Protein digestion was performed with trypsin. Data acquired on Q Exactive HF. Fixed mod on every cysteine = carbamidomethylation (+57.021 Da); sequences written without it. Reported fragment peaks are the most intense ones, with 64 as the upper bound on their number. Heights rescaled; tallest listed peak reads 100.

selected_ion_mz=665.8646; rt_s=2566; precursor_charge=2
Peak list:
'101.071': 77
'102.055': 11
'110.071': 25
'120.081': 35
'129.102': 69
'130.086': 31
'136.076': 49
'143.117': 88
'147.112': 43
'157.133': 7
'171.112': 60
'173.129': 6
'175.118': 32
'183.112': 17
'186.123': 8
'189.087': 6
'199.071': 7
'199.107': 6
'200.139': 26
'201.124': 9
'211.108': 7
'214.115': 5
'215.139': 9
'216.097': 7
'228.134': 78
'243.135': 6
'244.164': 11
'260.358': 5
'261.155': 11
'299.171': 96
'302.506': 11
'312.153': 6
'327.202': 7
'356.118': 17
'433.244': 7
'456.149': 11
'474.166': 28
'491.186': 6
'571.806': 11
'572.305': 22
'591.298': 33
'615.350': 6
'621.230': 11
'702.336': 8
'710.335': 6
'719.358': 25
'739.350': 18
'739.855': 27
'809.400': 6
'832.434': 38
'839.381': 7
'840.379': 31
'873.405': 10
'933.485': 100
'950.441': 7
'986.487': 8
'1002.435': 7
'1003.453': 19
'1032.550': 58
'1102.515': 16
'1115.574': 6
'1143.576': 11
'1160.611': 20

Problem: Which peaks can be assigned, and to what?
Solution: 101.07: immonium Q; 102.06: immonium E; 129.10: y1-18; 130.09: y1-17; 143.12: a2; 147.11: y1; 171.11: b2; 173.13: int. VT-28; 183.11: int. VT-18; 200.14: int. VQ-28; 201.12: int. VT; 215.14: int. TL; 228.13: int. VQ; 299.17: b3; 327.20: int. VQV; 571.81: y10-18^2+; 591.30: y5; 702.34: y6-17; 719.36: y6; 832.43: y7; 933.49: y8; 1032.55: y9; 1143.58: y10-17; 1160.61: y10

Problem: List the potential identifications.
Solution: AVQVTLQTDEVK 99%

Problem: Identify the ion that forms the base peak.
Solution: The ion y8 accounts for m/z 933.485: the last 8 residues (TLQTDEVK), charge 1+.

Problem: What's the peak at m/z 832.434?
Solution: Peak at m/z 832.434, assigned y7: the last 7 residues (LQTDEVK), charge 1+.

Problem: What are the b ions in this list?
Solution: b2 and b3.

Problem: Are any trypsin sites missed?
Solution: It has none.